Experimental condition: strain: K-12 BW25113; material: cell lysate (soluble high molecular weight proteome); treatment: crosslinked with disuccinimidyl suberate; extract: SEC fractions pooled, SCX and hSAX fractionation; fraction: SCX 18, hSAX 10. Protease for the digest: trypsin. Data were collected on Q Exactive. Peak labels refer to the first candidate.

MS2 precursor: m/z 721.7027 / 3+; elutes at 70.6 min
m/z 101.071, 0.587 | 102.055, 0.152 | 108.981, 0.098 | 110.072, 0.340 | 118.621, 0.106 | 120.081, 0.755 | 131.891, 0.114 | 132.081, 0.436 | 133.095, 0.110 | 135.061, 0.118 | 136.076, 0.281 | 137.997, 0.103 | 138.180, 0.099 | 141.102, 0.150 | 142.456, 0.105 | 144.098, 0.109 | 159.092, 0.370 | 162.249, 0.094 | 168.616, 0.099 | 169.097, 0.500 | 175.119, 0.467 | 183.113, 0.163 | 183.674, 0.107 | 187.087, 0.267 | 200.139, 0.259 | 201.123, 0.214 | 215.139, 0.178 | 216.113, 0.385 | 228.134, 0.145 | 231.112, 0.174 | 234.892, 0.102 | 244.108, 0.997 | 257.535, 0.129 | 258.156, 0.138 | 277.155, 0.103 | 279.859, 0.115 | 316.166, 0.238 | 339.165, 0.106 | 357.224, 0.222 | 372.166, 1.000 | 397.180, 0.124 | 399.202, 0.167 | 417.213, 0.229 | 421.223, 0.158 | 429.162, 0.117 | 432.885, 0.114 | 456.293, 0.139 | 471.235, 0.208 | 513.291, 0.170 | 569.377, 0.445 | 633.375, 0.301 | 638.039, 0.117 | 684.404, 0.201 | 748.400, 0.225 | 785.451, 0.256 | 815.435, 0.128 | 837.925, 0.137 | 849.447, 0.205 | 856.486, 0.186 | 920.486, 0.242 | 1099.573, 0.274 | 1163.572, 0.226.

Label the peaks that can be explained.
* 372.166 = b(3)
* 244.108 = b(2)
* 120.081 = imm. F
* 101.071 = imm. Q
* 175.119 = y(1)
* 569.377 = y(5)-CH4SO
* 216.113 = a(2)
* 159.092 = imm. W
* 633.375 = y(5)
* 1099.573 = y(11)-CH4SO
* 785.451 = y(7)-CH4SO
* 920.486 = y(8)
* 316.166 = PAF internal
* 417.213 = PAFT internal
* 1163.572 = y(11)
* 748.400 = y(6)
* 357.224 = y(3)-CH4SO
* 471.235 = b(4)
* 849.447 = y(7)
* 684.404 = y(6)-CH4SO
* 856.486 = y(8)-CH4SO
* 421.223 = y(3)
* 102.055 = imm. E
* 228.134 = LGG internal
* 456.293 = y(4)-CH4SO
* 258.156 = y(2)-CH4SO
* 837.925 = y(16)-H2O 2+

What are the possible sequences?
GWQVPAFTLGGEATDIVVM[Oxidation]R [99%]

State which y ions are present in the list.
y1, y3, y5, y6, y7, y8 and y11.

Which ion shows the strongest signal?
m/z 372.166 is identified as b(3), representing the first 3 residues (GWQ), charge 1+.